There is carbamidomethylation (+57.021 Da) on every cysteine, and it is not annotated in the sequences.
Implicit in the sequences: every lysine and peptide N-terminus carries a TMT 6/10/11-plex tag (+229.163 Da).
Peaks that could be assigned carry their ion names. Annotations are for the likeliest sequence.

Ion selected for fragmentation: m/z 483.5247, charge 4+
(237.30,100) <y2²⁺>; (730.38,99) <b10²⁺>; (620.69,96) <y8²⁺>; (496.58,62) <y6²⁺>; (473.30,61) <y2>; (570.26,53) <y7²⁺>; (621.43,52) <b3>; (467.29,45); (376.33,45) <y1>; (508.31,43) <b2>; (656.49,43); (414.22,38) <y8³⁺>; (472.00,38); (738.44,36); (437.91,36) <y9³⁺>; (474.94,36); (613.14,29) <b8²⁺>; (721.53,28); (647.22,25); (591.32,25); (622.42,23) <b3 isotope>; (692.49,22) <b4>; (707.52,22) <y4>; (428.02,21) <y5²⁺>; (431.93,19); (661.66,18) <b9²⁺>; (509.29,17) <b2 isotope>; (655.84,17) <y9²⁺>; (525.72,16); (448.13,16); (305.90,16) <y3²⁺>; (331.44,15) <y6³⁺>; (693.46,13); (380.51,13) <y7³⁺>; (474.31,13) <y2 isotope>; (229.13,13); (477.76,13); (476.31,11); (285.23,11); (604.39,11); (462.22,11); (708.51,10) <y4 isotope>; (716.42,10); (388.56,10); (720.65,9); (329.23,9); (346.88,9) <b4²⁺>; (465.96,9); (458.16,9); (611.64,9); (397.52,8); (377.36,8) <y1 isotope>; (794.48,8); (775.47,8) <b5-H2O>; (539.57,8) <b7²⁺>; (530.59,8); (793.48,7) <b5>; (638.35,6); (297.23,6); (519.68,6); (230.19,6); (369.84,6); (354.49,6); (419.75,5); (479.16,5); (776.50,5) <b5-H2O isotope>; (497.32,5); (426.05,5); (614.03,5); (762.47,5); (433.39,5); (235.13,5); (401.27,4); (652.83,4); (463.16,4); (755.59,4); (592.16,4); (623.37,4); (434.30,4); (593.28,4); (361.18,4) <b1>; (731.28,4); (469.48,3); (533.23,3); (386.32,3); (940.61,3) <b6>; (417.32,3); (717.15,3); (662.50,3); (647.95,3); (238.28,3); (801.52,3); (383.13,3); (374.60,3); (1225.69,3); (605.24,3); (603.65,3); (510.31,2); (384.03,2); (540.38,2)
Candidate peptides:
1) MFIATFHFPHPK 0.99
Theoretical neutral mass: 1930.0693 Da; Mass error: +0.2 ppm; Cleavages seen: 11 of 11; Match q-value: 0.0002; Protein: Torsin-3A (TOR3A, Q9H497); Order not shown by the fragments: none

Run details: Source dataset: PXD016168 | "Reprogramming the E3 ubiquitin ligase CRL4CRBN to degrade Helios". The sample material stems from Homo sapiens. Experimental condition: run type: fraction series; strain: Jurkat; material: cells; health: T-cell acute lymphoblastic leukemia cell line; time: 4 hours; tmt channels: vehicle (DMSO) x3, ALV1 1 µM, ALV2 1 µM; fraction: 20. The digestion used trypsin. Precursors were fragmented using CID; instrument: Orbitrap Fusion Lumos. Expect fragment mass errors of up to 0.5 m/z.